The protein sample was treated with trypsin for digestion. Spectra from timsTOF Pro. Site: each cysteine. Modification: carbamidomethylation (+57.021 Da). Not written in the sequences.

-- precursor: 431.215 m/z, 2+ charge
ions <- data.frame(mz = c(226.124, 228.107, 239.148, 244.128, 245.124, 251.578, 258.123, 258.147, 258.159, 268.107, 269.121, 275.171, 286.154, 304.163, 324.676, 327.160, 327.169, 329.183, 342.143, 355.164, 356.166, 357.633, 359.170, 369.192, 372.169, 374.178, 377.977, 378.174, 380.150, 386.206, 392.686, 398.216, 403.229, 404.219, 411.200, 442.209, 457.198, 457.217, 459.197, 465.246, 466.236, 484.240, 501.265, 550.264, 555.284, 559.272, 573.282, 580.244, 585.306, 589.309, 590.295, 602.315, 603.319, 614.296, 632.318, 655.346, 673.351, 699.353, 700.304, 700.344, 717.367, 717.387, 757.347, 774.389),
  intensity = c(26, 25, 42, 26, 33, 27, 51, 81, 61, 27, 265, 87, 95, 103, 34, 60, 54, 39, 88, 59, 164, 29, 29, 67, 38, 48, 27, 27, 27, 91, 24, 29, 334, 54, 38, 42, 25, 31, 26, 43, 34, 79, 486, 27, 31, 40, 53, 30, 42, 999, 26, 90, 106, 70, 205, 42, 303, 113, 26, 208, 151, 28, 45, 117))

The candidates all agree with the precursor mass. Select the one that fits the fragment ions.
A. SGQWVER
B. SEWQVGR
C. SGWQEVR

Answer: A
Matched b and y fragment ions: 6 for A, 1 for B and 4 for C.

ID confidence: 99%
Assigned peaks: a3 (245.124); y2-H2O (286.154); y2 (304.163); int. GQW (372.169); y3-NH3 (386.206); y3 (403.229); b4 (459.197); y4 (589.309); y5-H2O (699.353); y5-NH3 (700.344); y5 (717.367); y6 (774.389)
Likely also present: WATPEQK/2 at m/z 430.22, with b2 (258.123); y2 (275.171); b3 (359.170); y4 (501.265); y5 (602.315); y6 (673.351)